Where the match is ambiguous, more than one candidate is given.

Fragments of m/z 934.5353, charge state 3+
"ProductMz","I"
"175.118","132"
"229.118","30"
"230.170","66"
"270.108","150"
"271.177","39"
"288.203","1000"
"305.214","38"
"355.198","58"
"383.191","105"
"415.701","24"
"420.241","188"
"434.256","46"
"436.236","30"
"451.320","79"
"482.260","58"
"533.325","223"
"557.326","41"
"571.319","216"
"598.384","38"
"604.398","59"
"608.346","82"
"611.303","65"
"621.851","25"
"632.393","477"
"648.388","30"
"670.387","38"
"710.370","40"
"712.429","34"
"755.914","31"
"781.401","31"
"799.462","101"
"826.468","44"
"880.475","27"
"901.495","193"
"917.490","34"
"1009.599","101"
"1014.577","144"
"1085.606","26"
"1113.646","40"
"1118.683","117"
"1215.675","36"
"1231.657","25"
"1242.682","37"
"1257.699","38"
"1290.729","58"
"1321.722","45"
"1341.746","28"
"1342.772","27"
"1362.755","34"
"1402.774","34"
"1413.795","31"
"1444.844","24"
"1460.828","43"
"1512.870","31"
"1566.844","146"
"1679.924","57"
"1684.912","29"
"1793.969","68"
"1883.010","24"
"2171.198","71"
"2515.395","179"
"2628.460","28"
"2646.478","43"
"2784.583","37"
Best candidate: no confident match
Neutral mass: 2800.584 Da

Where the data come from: The sample was taken from Mus musculus. Recorded for this sample: strain: C57BL/6J; genotype: wild type; mixed in run: ages 6, 15, 24 and 30 months. The protease used was trypsin. Source instrument: Orbitrap Fusion Lumos.